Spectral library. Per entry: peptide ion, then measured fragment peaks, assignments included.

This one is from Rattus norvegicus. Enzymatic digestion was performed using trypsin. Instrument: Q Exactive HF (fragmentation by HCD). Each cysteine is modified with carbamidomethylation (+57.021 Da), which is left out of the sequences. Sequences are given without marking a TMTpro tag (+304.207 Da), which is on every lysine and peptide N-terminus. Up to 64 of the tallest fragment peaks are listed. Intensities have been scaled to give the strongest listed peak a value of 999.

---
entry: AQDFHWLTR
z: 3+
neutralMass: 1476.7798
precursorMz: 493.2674
mz_array: [120.0692,120.0811,136.0758,138.0663,144.0765,158.0925,159.0918,166.0612,170.0601,175.1190,187.1442,212.1183,215.1391,216.1346,227.0660,230.1702,233.1802,241.1292,244.0928,255.1492,257.1397,259.1400,268.1079,272.1756,276.1665,285.1344,290.1611,296.1505,300.1704,304.0196,304.0307,305.2142,310.1873,323.2249,324.1453,348.2564,356.6980,372.2239,376.2514,389.2505,393.2779,400.1611,401.2184,404.2824,419.2187,451.3201,471.2138,504.3102,541.2766,547.3534,557.3192,558.3033,575.3300,602.3105,618.2829,618.3333,619.3371,646.4096,712.3888,738.4108,766.4053,859.4578,974.4833,1102.5416]
intensity_array: [48,742,74,29,49,124,226,87,31,545,34,57,40,39,34,95,31,36,38,86,106,200,112,163,146,250,49,139,82,42,71,175,36,52,189,113,152,77,445,388,95,61,31,52,32,98,83,162,52,32,31,95,999,36,30,54,922,37,212,111,179,127,62,45]
label: [null,"imm F",null,null,null,"y1-NH3","imm W",null,null,"y1","int. LT-CO",null,"int. LT",null,null,null,null,null,"int. QD",null,"int. FH-CO","y2-NH3",null,"int. WL-CO","y2","int. FH",null,"int. HW-CO","int. WL",null,null,"intact tag",null,null,"int. HW","a1","y5(2+)","y3-NH3","b1","y3",null,"int. DFH","int. WLT",null,null,null,"int. FHW","b2",null,null,"y4-H2O","y4-NH3","y4","b3-NH3",null,null,"b3",null,"y5","a4","b4","y6","y7","y8"]
Assignment confidence: secure, 99%

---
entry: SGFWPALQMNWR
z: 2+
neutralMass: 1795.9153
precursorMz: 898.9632
mz_array: [120.0810,136.0758,141.1022,158.0925,159.0916,169.0972,169.1334,175.1190,183.1492,197.1283,211.1441,212.1029,226.1186,230.1701,233.1802,235.1187,242.1498,247.1109,282.1809,304.0199,304.0312,305.2140,323.2248,361.1981,376.2505,376.2882,388.2875,392.2463,404.2829,406.2614,410.2396,411.2089,418.2981,449.2676,451.3195,452.2825,458.2139,461.3041,475.3192,487.2567,508.3410,537.3031,541.2820,548.3725,564.4041,568.3411,596.3365,652.3616,680.3932,684.3508,686.4149,747.4384,754.4204,782.4160,947.5535,950.5031,998.4848,1015.5134,1201.5951,1635.7843,1636.7812,1639.7993,1640.8027,1641.7997]
intensity_array: [589,329,121,171,457,265,164,450,274,192,175,129,128,775,184,203,139,505,192,217,314,724,427,132,176,127,170,464,254,181,215,319,197,189,999,136,135,193,158,159,194,417,136,209,278,306,391,124,139,128,136,216,250,409,199,131,137,474,177,144,180,159,206,372]
label: ["imm F",null,null,"y1-NH3","imm W",null,null,"y1",null,null,null,null,null,null,null,null,null,null,"int. PAL",null,null,"intact tag",null,"y2",null,null,null,"b1",null,null,"int. PALQ",null,null,"b2",null,null,"y3-NH3",null,null,null,null,null,"int. PALQM",null,null,"a3","b3",null,null,null,null,null,"a4","b4",null,"b6","y8-NH3","y8","y9",null,null,null,null,null]
Assignment confidence: secure, 99%